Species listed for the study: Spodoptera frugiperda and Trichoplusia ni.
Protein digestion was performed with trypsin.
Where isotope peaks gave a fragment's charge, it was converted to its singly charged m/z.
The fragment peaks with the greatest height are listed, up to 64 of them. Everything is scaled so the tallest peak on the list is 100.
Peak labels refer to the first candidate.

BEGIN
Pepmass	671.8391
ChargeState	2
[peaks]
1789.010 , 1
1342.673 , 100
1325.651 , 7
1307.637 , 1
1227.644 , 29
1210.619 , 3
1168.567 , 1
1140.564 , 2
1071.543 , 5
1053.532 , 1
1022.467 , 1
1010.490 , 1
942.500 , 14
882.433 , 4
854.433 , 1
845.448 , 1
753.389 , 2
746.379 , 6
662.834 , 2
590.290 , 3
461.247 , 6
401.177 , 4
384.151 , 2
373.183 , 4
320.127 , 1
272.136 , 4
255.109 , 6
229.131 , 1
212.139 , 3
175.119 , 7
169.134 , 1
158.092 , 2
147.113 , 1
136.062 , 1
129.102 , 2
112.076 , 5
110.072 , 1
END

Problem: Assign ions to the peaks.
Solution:
y1 +R 175.12
y5 461.25
y6 +E 590.29
y8 +GV 746.38
y9 +V 845.45
y10 +P 942.50
y11 +E 1071.54
y12 +R 1227.64
b2 +DR 272.14
b3 +E 401.18
b7 753.39
b8 +E 882.43
b10 +AG 1010.49
b12 +SA 1168.57
y1-NH3 158.09
y2-NH3 229.13
y11-H2O 1053.53
y12-NH3 1210.62
b2-NH3 255.11
b3-NH3 384.15
a3 373.18
a8 854.43
a12 1140.56
prec-H2O(2+) 662.83
prec 1342.67

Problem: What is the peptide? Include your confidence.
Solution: {"DREPVGVEAGSAR": "99%"}

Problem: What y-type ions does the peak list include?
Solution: y1, y5, y6, y8, y9, y10, y11 and y12.